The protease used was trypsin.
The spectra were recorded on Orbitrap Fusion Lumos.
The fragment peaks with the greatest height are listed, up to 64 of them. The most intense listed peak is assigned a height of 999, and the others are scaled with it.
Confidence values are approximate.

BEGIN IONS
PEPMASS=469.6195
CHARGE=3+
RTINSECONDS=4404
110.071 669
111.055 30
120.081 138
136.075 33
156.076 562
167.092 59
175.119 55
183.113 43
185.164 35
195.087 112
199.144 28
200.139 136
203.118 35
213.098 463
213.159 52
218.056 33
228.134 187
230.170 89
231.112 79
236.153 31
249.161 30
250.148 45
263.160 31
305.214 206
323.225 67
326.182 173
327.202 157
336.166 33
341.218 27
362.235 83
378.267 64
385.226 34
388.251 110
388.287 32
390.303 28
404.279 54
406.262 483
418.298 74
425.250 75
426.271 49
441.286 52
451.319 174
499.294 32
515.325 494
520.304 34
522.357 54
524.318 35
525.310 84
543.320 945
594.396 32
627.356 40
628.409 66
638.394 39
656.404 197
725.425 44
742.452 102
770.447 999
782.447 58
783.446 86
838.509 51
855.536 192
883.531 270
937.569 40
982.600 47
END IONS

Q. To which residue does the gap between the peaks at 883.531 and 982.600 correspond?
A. The step is 99.069; valine (V) has residue mass 99.068 and matches it.

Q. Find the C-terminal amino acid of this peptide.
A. H, that is, histidine.

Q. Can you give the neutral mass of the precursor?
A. 1405.837 Da; that is (m/z − 1.00728) times 3.

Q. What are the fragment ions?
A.
ion	m/z
y1 +H	156.076
y2 +G	213.098
y3 +I	326.182
y4 +V	425.250
y5 +V	524.318
b1 +[TMTpro]-T	406.262
b2 +H	543.320
b3 +I	656.404
b4 +N	770.447
b5 +I	883.531
b6 +V	982.600
y2-H2O	195.087
b2-H2O	525.310
b2-H2O²⁺	263.160
b3-H2O	638.394
a1	378.267
a2	515.325
a3	628.409
a4	742.452
a5	855.536
internal-IV-CO	185.164
internal-VV	199.144
internal-IN-CO	200.139
internal-IV	213.159
internal-IN	228.134
internal-NIV	327.202
internal-INI	341.218
internal-NIVV	426.271
imm. H	110.071
whole tag	305.214

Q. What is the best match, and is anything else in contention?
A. [TMTpro]-THINIVVIGH
Reliability: 99%
Close rivals: none close

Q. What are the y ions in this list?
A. y1, y2, y3, y4 and y5.

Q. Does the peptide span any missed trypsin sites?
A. The peptide contains none.